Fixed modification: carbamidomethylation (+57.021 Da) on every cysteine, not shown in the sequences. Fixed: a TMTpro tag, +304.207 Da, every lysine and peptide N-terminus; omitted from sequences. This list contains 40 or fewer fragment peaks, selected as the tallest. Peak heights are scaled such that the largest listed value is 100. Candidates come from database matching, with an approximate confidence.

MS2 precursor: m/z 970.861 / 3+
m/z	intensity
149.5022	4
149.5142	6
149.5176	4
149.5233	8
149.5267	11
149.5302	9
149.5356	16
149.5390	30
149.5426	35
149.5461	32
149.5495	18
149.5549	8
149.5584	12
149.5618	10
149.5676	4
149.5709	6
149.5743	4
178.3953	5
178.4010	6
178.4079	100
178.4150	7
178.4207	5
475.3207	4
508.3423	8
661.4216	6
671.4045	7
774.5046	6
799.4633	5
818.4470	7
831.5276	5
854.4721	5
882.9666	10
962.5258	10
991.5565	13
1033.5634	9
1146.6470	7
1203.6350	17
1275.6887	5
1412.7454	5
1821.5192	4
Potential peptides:
1) AVSVLGCPDPVVHEIAYQYGK - 99%
Calculated monoisotopic mass: 2909.5606 Da
Matched intensity: 27%
Cleavages seen: 14 of 20
Protein match: All trans-polyprenyl-diphosphate synthase PDSS1 (PDSS1, Q5T2R2)
Species: Homo sapiens
Ion assignments: 508.3423 is y2, 671.4045 is y3, 799.4633 is y4, 962.5258 is y5, 1033.5634 is y6, 1146.6470 is y7, 1275.6887 is y8, 1412.7454 is y9, 854.4721 is y12(2+), 475.3207 is b2, 661.4216 is b4, 774.5046 is b5, 831.5276 is b6, 991.5565 is b7, 1203.6350 is b9, 818.4470 is b13(2+), 882.9666 is b14(2+)

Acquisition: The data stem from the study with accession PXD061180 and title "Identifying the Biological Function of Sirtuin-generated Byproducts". organism=Homo sapiens. Sample details: strain: HCT116; material: cell lysate; extract: soluble fraction after 48-58 °C heat gradient; multiplexed treatments: water control, O-acetyl-ADP-ribose, ADP-ribose, nicotinamide, NAD, AMP (1 mM each). The enzyme used for digestion was trypsin. Mass spectrometer: Orbitrap Fusion Lumos. Fragmentation method: HCD.